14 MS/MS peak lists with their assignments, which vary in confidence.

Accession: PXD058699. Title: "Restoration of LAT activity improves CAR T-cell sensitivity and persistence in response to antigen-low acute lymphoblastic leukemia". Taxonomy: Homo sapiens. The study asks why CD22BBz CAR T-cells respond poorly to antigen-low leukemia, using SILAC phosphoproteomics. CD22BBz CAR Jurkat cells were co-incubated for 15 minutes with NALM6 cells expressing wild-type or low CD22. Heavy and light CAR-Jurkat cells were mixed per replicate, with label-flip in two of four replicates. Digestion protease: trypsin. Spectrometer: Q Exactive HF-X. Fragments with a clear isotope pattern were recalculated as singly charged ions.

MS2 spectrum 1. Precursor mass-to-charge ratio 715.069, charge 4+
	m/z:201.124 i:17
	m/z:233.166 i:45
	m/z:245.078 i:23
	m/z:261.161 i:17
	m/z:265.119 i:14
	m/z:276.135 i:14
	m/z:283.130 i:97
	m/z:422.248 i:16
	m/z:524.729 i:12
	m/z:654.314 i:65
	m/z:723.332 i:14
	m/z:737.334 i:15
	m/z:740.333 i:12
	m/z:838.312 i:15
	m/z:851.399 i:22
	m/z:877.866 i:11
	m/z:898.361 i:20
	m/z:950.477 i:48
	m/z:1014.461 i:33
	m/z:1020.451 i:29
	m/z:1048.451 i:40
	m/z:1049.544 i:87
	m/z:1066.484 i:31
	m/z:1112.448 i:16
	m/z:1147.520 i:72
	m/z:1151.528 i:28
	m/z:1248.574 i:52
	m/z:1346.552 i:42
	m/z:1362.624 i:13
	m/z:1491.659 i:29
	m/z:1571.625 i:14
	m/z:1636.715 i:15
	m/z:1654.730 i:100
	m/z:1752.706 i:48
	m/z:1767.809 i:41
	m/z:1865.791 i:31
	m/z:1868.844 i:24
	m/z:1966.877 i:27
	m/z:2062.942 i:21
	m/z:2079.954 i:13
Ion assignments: 1654.730 = y13-H3PO4, 654.314 = y5, 1248.574 = y10-H3PO4, 1752.706 = y13, 233.166 = a2, 1346.552 = y10, 1767.809 = y14-H3PO4, 1014.461 = y8-H3PO4, 1865.791 = y14, 1491.659 = y12-H3PO4, 1151.528 = y9-H3PO4, 1868.844 = y15-H3PO4, 851.399 = y7-H3PO4, 261.161 = b2, 1112.448 = y8, 276.135 = int FQ, 1571.625 = y12-H2O, 2079.954 = y18-H3PO4, 1362.624 = y11-H3PO4
Peptide: IFQGSFGGPTLYENPHYQS(ph)PNMHR (0.99)
Chemical formula: C125H178N35O39PS
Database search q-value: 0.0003
Protein's organism: Homo sapiens
Order not fixed by the main ion series: I1-F2, Q3-T10, Y12-N14, P15-H16, Y17-S19, P20-R24

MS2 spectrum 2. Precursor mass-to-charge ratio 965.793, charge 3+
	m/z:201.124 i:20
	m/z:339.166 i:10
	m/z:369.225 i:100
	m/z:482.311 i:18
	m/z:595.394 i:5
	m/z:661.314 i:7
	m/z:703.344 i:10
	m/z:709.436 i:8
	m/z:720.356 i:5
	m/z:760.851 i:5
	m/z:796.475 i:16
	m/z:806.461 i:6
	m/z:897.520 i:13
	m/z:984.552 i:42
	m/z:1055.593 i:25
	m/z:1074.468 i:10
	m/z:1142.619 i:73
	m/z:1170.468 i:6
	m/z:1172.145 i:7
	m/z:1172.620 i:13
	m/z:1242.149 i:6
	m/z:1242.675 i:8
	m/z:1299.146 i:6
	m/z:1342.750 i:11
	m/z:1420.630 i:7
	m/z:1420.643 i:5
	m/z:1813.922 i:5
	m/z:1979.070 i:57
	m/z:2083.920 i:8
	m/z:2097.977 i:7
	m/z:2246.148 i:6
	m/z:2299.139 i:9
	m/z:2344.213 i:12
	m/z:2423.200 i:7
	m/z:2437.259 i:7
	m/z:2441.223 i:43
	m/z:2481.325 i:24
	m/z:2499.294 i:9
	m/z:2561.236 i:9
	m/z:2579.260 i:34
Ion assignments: 369.225 = y3, 1142.619 = y11, 1979.070 = y20, 2441.223 = y24, 984.552 = y9, 1055.593 = y10, 201.124 = b2, 482.311 = y4, 796.475 = y7, 897.520 = y8, 1342.750 = y13, 709.436 = y6, 2423.200 = y24-H2O, 1170.468 = b10, 1299.146 = y26-H3PO4++, 595.394 = y5
Peptide: TVSS(ph)PPTS(ph)PRPGSAATVSASTSNIIPPR (0.55) / TVS(ph)SPPTS(ph)PRPGSAATVSASTSNIIPPR (0.10) / TVSS(ph)PPT(ph)SPRPGSAATVSASTSNIIPPR (0.10) / TVS(ph)S(ph)PPTSPRPGSAATVSASTSNIIPPR (0.05)
Protein's organism: Homo sapiens

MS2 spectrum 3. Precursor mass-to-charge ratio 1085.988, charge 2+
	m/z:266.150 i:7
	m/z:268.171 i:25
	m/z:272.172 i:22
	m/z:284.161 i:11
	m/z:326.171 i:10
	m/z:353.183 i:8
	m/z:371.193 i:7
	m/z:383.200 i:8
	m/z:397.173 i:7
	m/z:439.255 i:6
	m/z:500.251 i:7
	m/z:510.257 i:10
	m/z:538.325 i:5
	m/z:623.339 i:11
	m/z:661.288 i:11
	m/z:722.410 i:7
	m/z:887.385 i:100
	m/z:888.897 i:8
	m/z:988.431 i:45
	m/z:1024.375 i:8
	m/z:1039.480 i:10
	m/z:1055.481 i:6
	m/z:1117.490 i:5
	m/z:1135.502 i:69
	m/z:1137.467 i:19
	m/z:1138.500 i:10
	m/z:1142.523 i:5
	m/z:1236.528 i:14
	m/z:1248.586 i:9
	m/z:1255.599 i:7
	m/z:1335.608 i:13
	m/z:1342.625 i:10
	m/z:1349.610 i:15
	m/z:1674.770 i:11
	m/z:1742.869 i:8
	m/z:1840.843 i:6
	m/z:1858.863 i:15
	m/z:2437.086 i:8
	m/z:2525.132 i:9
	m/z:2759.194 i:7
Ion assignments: 272.172 = y2, 1137.467 = y10-H3PO4, 1349.610 = y12-H3PO4, 1858.863 = y17-H3PO4, 1236.528 = y11-H3PO4, 1674.770 = y15-H3PO4, 1024.375 = y9-H3PO4
Peptide: LTPSPDIIVLS(ph)DNEASS(ph)PR (0.70) / LTPSPDIIVLSDNEAS(ph)S(ph)PR (0.10) / LTPSPDIIVLS(ph)DNEAS(ph)SPR (0.05)
Protein's organism: Homo sapiens

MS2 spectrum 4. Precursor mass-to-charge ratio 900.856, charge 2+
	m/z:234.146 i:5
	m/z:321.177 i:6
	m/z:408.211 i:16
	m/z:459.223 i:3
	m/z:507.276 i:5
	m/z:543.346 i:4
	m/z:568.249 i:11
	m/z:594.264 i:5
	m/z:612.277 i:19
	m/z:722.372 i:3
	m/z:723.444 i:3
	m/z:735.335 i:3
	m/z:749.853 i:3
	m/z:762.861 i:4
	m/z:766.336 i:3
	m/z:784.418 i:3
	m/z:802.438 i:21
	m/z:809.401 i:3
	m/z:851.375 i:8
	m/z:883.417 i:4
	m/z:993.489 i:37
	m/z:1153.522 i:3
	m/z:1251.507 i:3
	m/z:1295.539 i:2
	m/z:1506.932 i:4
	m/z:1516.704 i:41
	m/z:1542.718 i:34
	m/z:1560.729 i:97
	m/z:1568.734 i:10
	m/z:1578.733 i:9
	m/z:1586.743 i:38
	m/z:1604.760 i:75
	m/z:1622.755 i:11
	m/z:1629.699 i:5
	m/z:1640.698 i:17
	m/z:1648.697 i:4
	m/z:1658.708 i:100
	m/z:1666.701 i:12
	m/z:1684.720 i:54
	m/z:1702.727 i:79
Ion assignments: 993.489 = y11, 408.211 = y4, 321.177 = y3, 507.276 = y5, 234.146 = y2, 722.372 = y8, 809.401 = y9, 1295.539 = b13-H3PO4
Peptide: T(ph)SRDTS(ph)PSSGSAVSSSK (0.40) / TS(ph)RDTS(ph)PSSGSAVSSSK (0.20) / TSRDT(ph)S(ph)PSSGSAVSSSK (0.15) / T(ph)SRDT(ph)SPSSGSAVSSSK (0.05)

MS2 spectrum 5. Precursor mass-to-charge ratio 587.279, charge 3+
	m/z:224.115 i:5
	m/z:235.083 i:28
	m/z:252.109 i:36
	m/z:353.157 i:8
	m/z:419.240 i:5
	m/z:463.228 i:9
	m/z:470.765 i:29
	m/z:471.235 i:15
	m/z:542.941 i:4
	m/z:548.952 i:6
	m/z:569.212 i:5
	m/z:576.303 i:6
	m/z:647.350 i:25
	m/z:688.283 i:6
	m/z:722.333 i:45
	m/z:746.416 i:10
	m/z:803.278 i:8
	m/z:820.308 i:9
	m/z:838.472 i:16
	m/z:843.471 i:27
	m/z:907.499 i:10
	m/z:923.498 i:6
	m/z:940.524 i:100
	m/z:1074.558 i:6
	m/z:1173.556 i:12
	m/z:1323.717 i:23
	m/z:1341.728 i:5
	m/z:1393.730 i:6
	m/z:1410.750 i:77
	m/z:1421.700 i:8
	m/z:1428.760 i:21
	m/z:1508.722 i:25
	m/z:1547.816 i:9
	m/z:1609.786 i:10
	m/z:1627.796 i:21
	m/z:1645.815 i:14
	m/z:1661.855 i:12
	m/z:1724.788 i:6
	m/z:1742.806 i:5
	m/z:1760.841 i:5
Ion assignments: 940.524 = y9, 1410.750 = y14-H3PO4, 722.333 = b7-H3PO4, 252.109 = b2, 470.765 = y9++, 235.083 = b2-NH3, 843.471 = y8, 647.350 = y6, 1508.722 = y14, 1323.717 = y13-H2O, 746.416 = y7, 820.308 = b7, 1547.816 = y15-H3PO4, 463.228 = y4, 803.278 = b7-NH3, 923.498 = y9-NH3, 224.115 = a2, 1341.728 = y13
Peptide: NHS(ph)GSRTPPVALNSSR (0.55) / NHSGS(ph)RTPPVALNSSR (0.40) / NHSGSRT(ph)PPVALNSSR (0.05)
Protein's organism: Homo sapiens

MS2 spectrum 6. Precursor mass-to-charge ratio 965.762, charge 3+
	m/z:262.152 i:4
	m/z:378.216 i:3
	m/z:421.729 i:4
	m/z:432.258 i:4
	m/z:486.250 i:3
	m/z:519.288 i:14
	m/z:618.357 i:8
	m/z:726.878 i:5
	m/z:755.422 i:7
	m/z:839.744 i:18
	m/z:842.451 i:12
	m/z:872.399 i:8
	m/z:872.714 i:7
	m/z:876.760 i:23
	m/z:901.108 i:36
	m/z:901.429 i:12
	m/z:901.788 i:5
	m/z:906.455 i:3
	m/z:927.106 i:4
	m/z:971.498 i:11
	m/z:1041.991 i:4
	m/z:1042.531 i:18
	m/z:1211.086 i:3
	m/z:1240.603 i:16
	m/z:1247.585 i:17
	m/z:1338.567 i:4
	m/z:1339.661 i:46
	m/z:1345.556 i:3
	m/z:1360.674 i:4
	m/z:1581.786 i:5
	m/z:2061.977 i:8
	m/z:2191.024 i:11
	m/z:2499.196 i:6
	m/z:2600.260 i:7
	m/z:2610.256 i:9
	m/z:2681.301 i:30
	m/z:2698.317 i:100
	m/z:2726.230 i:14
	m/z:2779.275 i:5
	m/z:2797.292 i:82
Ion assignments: 1339.661 = y13-H3PO4, 1042.531 = y10, 1247.585 = b11-H3PO4, 1240.603 = y12-H3PO4, 519.288 = y5, 842.451 = y8, 971.498 = y9, 2191.024 = y20-H3PO4, 872.399 = y23+++, 2061.977 = y19-H3PO4, 618.357 = y6, 755.422 = y7, 1581.786 = y15-H3PO4, 726.878 = y14-H3PO4++, 262.152 = y2, 432.258 = y4, 1338.567 = y12, 421.729 = y8++, 1360.674 = b12-H3PO4, 906.455 = y17-H3PO4++, 378.216 = y7++, 1345.556 = b11, 486.250 = y9++
Peptide: VT(ph)PTKESYTEEIVS(ph)EAESHVSGISR (0.85) / VTPT(ph)KESYTEEIVS(ph)EAESHVSGISR (0.10)
Chemical formula: C116H189N31O51P2
Protein's organism: Homo sapiens
Order not fixed by the main ion series: V1-T2, P3-E11, I12-V13, S14-E15, G22-I23, S24-R25

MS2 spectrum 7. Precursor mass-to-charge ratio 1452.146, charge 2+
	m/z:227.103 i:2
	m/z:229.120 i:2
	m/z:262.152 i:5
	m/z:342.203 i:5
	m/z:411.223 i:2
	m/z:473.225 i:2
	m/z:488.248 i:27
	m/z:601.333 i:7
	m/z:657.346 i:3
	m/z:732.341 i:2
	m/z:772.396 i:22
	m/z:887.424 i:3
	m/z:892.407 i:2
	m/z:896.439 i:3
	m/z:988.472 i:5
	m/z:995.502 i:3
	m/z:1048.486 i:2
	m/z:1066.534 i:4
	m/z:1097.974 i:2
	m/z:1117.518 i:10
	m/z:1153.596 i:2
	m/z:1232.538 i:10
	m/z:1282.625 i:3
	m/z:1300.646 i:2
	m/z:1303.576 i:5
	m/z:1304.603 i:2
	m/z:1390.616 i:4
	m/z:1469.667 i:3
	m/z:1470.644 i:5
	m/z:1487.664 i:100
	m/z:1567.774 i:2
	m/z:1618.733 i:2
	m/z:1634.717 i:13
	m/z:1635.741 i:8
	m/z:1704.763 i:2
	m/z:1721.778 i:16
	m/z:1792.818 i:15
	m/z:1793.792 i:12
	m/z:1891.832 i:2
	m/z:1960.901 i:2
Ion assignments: 1487.664 = y14, 488.248 = y4, 772.396 = y7, 1721.778 = y16, 1792.818 = y17, 1634.717 = y15, 1117.518 = y10, 1232.538 = y11, 601.333 = y5, 342.203 = b3, 262.152 = y2, 1470.644 = y14-NH3, 988.472 = y9, 1303.576 = y12, 1390.616 = y13, 657.346 = b6, 1469.667 = y14-H2O, 887.424 = y8, 1960.901 = y19-H3PO4, 227.103 = int PE, 229.120 = int LD
Peptide: LLDLSDSTS(ph)VASFPSADETDGNLPESR (0.45) / LLDLSDS(ph)TSVASFPSADETDGNLPESR (0.30) / LLDLSDST(ph)SVASFPSADETDGNLPESR (0.25)
Protein's organism: Homo sapiens

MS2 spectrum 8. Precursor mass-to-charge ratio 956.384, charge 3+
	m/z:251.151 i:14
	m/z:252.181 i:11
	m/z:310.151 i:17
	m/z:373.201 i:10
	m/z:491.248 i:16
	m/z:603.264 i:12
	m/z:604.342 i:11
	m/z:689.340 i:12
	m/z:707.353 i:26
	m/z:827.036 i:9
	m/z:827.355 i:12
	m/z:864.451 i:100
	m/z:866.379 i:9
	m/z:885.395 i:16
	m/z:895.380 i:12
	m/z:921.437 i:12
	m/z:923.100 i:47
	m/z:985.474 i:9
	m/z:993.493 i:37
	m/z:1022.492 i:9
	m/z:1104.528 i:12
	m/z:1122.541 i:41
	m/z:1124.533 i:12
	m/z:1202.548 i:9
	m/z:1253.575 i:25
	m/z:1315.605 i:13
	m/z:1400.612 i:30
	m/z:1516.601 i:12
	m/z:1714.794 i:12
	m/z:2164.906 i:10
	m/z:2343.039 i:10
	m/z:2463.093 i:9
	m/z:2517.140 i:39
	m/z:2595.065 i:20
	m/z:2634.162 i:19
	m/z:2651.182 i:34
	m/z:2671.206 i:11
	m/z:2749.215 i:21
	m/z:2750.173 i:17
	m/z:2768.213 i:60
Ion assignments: 864.451 = y7, 1122.541 = y9, 993.493 = y8, 1253.575 = y10, 491.248 = y4, 1516.601 = b13-H3PO4, 1104.528 = y9-H2O, 921.437 = b8, 604.342 = y5, 1022.492 = b9
Peptide: LPQQDHTTTT(ph)DS(ph)EMEEPYLQESK (0.65) / LPQQDHTTT(ph)TDS(ph)EMEEPYLQESK (0.05) / LPQQDHTTT(ph)T(ph)DSEMEEPYLQESK (0.05)

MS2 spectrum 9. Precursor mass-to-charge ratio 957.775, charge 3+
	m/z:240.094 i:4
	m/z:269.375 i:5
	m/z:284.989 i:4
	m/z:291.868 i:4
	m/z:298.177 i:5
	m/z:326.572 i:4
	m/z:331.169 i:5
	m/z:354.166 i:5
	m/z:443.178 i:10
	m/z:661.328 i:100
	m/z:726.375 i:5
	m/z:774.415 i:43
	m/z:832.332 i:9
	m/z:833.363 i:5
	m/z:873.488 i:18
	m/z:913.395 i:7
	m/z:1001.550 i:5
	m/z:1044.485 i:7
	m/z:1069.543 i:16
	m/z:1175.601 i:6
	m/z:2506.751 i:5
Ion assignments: 661.328 = y6, 774.415 = y7, 873.488 = y8, 1069.543 = b12-H3PO4, 443.178 = int PSEE, 1175.601 = y11, 1001.550 = y9, 726.375 = b7-H2O, 298.177 = b3-H2O, 331.169 = y6++
Peptide: ITTLSPMGS(ph)GAAPSEESSSQVLPSSSQR (0.15) / ITTLS(ph)PMGSGAAPSEESSSQVLPSSSQR (0.15) / IT(ph)TLSPMGSGAAPSEESSSQVLPSSSQR (0.10) / ITT(ph)LSPMGSGAAPSEESSSQVLPSSSQR (0.10)

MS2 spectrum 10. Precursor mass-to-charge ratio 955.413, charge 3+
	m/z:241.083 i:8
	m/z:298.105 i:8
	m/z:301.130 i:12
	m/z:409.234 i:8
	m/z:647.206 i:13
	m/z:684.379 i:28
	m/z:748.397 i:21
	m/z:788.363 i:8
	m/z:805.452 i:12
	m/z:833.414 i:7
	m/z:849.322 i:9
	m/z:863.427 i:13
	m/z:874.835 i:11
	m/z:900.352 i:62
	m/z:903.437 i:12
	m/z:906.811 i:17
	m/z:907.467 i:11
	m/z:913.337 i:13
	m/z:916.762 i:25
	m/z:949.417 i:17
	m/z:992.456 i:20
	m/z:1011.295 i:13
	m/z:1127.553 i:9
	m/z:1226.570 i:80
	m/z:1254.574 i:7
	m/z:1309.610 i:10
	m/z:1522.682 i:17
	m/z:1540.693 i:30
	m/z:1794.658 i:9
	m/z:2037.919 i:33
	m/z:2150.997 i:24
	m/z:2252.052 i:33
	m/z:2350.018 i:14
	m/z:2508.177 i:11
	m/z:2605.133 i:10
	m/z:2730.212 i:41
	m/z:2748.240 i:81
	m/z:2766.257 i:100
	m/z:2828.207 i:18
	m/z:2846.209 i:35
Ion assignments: 1226.570 = y11, 2252.052 = y20-H3PO4, 2037.919 = y18-H3PO4, 1540.693 = b14-H3PO4, 2150.997 = y19-H3PO4, 748.397 = y7, 992.456 = y9, 949.417 = prec-H2O+++, 2350.018 = y20, 863.427 = y8, 2508.177 = y23-H3PO4, 1309.610 = y12-H3PO4, 298.105 = b3-H2O, 241.083 = b2-H2O, 409.234 = y3, 1254.574 = y23-H3PO4++
Peptide: EEGAQTLEEDRAQT(ph)PHEDGGPQPHR (0.70) / EEGAQT(ph)LEEDRAQTPHEDGGPQPHR (0.20)
Protein's organism: Homo sapiens

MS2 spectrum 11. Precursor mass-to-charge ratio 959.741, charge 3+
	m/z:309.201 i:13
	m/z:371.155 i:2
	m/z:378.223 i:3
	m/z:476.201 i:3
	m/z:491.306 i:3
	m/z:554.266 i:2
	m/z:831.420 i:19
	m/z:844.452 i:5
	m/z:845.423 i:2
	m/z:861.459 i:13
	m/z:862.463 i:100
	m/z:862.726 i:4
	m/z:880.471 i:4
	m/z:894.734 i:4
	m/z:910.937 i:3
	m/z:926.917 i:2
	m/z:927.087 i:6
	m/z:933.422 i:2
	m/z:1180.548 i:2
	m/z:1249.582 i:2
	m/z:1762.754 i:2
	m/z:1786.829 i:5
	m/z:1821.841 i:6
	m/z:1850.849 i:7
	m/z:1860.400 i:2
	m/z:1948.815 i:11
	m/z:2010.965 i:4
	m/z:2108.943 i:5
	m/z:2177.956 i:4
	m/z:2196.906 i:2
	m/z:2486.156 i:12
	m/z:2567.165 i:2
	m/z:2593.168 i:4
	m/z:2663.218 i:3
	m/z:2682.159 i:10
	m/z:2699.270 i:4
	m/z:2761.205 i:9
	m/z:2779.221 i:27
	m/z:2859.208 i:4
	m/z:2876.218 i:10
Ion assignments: 831.420 = y9, 1948.815 = b18-H3PO4, 927.087 = prec-H3PO4+++, 2108.943 = y20, 2177.956 = y21-H3PO4, 2010.965 = y20-H3PO4, 2593.168 = y25-H3PO4, 845.423 = y17-H3PO4++
Peptide: ADTEGKS(ph)PSHSSSNRPFT(ph)PPTSTGGSK (0.40) / ADT(ph)EGKSPSHSSSNRPFT(ph)PPTSTGGSK (0.05)

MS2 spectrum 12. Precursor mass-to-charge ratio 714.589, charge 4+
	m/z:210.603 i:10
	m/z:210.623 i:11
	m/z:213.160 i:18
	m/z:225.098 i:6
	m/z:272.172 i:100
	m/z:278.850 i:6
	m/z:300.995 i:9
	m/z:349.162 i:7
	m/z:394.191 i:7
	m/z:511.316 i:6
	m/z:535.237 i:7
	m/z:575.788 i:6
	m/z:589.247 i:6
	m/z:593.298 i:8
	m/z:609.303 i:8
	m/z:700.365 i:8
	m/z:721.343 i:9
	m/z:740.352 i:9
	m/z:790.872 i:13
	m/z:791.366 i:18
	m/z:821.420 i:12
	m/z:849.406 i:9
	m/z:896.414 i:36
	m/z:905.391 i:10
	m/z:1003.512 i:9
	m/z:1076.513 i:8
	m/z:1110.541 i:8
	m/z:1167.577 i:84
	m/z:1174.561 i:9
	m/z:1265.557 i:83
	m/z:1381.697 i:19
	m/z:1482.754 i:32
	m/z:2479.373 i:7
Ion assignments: 272.172 = y2, 1167.577 = y10-H3PO4, 1265.557 = y10, 1482.754 = y13-H3PO4, 213.160 = b2, 790.872 = y13++, 1174.561 = b11, 740.352 = y12++, 1003.512 = b9, 1076.513 = y19-H3PO4++, 511.316 = y4-H3PO4, 225.098 = int HS
Peptide: VINAAHSFYNGTTTLPISDEDRT(ph)PR (0.85)
Chemical formula: C120H188N35O44P
Protein's organism: Homo sapiens
Order not fixed by the main ion series: V1-I2, N3-Y9, N10-G11, T14-L15, P16-T23, P24-R25

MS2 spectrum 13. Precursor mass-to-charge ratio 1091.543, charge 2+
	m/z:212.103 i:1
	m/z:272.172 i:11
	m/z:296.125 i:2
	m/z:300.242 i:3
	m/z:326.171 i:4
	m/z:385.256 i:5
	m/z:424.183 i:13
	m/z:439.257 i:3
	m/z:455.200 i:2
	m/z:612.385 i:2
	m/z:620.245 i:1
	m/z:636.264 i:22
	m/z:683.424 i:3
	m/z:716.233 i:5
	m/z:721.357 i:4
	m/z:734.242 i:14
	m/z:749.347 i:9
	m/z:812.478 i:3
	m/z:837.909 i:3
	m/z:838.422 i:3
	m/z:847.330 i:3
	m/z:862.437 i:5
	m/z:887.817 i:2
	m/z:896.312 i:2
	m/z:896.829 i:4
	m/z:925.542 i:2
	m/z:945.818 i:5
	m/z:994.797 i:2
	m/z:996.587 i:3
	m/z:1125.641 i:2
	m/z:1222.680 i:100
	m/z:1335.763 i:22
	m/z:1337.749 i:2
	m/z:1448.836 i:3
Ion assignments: 1222.680 = y11, 636.264 = b6-H3PO4, 1335.763 = y12, 734.242 = b6, 424.183 = b4-H3PO4, 272.172 = y2, 749.347 = b7-H3PO4, 862.437 = b8-H3PO4, 385.256 = y3, 716.233 = b6-H2O, 326.171 = int PDL, 683.424 = y6, 812.478 = y7, 996.587 = y9, 439.257 = int PDLL, 847.330 = b7, 1448.836 = y13, 925.542 = y8, 612.385 = y5, 1125.641 = y10
Peptide: (pyro)-QTQT(ph)PDLLPEALEAQVLPR (0.90) / (pyro)-QT(ph)QTPDLLPEALEAQVLPR (0.10)
Chemical formula: C93H153N24O34P
Protein's organism: Homo sapiens
Order not fixed by the main ion series: Q1-D6, Q15-V16, P18-R19

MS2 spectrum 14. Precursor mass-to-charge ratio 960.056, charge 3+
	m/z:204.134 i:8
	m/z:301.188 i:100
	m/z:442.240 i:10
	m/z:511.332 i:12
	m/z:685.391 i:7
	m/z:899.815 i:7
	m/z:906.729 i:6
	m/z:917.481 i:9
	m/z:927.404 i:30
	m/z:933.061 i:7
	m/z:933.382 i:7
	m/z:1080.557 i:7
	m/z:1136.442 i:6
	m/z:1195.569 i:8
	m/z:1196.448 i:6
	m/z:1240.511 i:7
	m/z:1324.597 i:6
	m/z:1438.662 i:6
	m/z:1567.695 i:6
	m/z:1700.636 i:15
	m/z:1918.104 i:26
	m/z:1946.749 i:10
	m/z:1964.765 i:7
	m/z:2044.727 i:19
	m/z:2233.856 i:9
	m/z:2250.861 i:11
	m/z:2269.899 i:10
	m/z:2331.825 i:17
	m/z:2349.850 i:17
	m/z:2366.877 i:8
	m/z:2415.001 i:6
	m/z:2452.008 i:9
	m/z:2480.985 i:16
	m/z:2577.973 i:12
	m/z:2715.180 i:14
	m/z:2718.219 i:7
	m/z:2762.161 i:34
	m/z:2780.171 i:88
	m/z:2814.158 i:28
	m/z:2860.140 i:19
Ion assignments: 301.188 = y3, 927.404 = prec-H3PO4+++, 2044.727 = b17-H2O, 2349.850 = b20-H2O, 1700.636 = b15-H3PO4, 511.332 = y5, 2577.973 = b22, 442.240 = b4, 2269.899 = y20, 917.481 = y9, 204.134 = y2, 1195.569 = y11, 685.391 = y7, 1080.557 = y10, 899.815 = b15++, 1240.511 = b22-H3PO4++, 1964.765 = b17-H3PO4, 1438.662 = y13, 1567.695 = y14, 1324.597 = y12
Peptide: GRLDS(ph)SEM(ox)DHSENEDYTMSSPLPGK (0.40) / GRLDSS(ph)EM(ox)DHSENEDYTMSSPLPGK (0.35) / GRLDSSEM(ox)DHS(ph)ENEDYTMSSPLPGK (0.20)
Protein's organism: Homo sapiens